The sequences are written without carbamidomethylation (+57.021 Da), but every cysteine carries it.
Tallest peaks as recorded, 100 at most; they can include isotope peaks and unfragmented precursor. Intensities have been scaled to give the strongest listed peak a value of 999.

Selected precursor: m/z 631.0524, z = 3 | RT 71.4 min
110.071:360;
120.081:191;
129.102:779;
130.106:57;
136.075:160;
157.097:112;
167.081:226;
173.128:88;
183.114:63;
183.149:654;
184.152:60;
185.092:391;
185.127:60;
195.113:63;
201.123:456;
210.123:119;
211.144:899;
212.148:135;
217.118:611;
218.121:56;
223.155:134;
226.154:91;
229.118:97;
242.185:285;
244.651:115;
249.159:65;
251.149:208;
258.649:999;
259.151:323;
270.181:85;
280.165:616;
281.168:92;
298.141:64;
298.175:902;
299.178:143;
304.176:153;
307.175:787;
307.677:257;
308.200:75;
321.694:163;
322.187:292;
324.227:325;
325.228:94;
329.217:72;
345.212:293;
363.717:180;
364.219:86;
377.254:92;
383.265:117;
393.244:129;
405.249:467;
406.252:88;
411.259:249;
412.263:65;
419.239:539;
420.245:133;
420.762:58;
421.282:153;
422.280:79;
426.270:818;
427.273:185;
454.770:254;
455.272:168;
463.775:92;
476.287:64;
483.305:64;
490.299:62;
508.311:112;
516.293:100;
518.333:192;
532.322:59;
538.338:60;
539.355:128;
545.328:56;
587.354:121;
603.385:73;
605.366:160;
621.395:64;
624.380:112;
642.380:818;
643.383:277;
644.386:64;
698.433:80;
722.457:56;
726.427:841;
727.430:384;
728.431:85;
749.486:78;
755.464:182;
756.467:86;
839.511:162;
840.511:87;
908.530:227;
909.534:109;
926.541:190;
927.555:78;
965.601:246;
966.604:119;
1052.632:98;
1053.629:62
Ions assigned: 110.07 immonium H; 157.10 int SP-28; 167.08 int SP-18; 173.13 int LS-28; 183.11 int LS-18; 183.15 int PL-28; 184.15 int PL-28 13C; 185.09 int SP; 185.13 int LA; 195.11 int PP; 201.12 int LS; 210.12 b4^2; 211.14 int PL; 212.15 int PL 13C; 217.12 y2; 218.12 y2 13C; 223.16 a2; 226.15 int KP; 242.19 int IK; 251.15 b2; 258.65 b5^2; 259.15 b5^2 13C; 280.17 int LSP-18; 281.17 int LSP-18 13C; 298.18 int LSP; 299.18 int LSP 13C; 304.18 b3-18; 307.18 b6^2; 307.68 b6^2 13C; 321.69 y6^2; 322.19 b3; 324.23 int PLL; 325.23 int PLL 13C; 329.22 int SIK; 345.21 y3; 363.72 b7^2; 364.22 b7^2 13C; 405.25 int PPPL; 406.25 int PPPL 13C; 411.26 b8-18^2; 419.24 b4; 420.25 b4 13C; 421.28 int PPLL; 426.27 int PSIK; 427.27 int PSIK 13C; 454.77 b9-18^2; 455.27 b9-18^2 13C; 463.78 b9^2; 483.31 y9^2; 508.31 int PPLLS; 516.29 b5; 518.33 int PPPLL; 545.33 y5; 605.37 int PPPLLS; 621.40 int PLLSPL; 642.38 y6; 643.38 y6 13C; 644.39 y6 13C2; 698.43 a7; 726.43 b7; 727.43 b7 13C; 728.43 b7 13C2; 755.46 y7; 756.47 y7 13C; 839.51 b8; 840.51 b8 13C; 908.53 b9-18; 909.53 b9-18 13C; 926.54 b9; 965.60 y9; 966.60 y9 13C; 1052.63 y10; 1053.63 y10 13C
Assignment: HLAPPPLLSPLLPSIKPT
Chance of being right: 99%
Elemental formula: C91H151N21O22; Theoretical neutral mass: 1890.1343 Da; Precursor mass error: +0.6 ppm; Share of listed intensity explained: 86%; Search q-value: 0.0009; Organism: Homo sapiens; Termini: one end was not made by the enzyme; Order taken from the database: H1-L2, P10-L11, S14-I15, P17-T18

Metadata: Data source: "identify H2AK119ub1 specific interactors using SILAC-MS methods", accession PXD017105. Taxon: Homo sapiens. Sample conditions: strain: HEK293T; material: nuclear extract pull-down; extract: mononucleosome pull-down, in-gel digest; bait: H2AK119ub1 mononucleosome and unmodified H2A mononucleosome mixed. Digestion: trypsin. Fragmentation was carried out by HCD, with Q Exactive as the instrument.